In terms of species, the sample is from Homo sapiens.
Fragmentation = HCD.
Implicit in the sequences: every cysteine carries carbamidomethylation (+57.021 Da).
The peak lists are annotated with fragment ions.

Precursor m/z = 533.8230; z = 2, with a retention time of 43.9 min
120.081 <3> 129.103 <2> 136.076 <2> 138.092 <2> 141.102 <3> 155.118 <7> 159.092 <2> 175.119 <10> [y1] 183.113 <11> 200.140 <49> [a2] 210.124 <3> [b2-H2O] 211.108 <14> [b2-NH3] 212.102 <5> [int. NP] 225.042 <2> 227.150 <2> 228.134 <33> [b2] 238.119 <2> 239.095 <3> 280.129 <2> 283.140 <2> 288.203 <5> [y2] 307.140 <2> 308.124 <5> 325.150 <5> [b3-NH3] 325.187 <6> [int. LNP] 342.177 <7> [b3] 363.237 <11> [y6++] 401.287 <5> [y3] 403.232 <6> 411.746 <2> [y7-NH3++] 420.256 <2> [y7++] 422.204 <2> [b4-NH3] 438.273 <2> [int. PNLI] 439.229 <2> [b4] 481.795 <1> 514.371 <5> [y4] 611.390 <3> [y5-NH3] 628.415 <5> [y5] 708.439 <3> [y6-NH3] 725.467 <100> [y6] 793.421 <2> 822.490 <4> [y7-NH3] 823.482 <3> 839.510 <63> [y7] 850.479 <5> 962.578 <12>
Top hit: NLNPNLILR
Conf.: very high
Modifications: none | Precursor error: +1.8 ppm | Intensity explained: 81% | Cleavages seen: 7 of 8 | Protein: Zinc finger protein 621 (ZNF621, Q6ZSS3) | Protein's organism: Homo sapiens | Observed mass: 1065.631 Da | Residues the ladder does not order: N1-L2